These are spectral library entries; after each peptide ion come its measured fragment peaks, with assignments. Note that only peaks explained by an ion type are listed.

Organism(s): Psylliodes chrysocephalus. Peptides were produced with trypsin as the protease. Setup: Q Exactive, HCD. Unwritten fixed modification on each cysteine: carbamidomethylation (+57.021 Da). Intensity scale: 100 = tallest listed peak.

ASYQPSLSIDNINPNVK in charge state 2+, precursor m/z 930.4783
129.1021	6	y1-18
136.0758	65	Imm-Y
147.1128	5	y1
157.0971	3	int(PS-28)
159.0763	3	b2
185.0924	4	int(PS)
212.1034	5	int(NP)
223.1086	4	int(SY-28)
226.1195	5	int(QP)
251.1031	7	int(SY)
280.1639	6	int(PSL-18)
292.1291	65	int(YQ)
298.1755	3	int(PSL)
304.1292	40	b3-18
311.1713	4	int(PNV)
322.1390	10	b3
325.1865	7	int(INP)
343.1974	4	y3-17
379.1601	10	int(SYQ)
385.2058	4	int(PSLS)
432.1864	5	b4-18
450.1977	16	b4
457.2764	41	y4
554.2932	4	y5-17
571.3201	25	y5
684.3990	4	y6
705.8820	23	y13^2
747.3644	3	b7
760.9077	13	y14-18^2
798.4493	14	y7
913.4756	20	y8
1026.5609	12	y9
1113.5905	30	y10
1226.6792	9	y11
1313.7031	9	y12
1393.7195	15	y13-17
1410.7584	100	y13
Confidence: 99%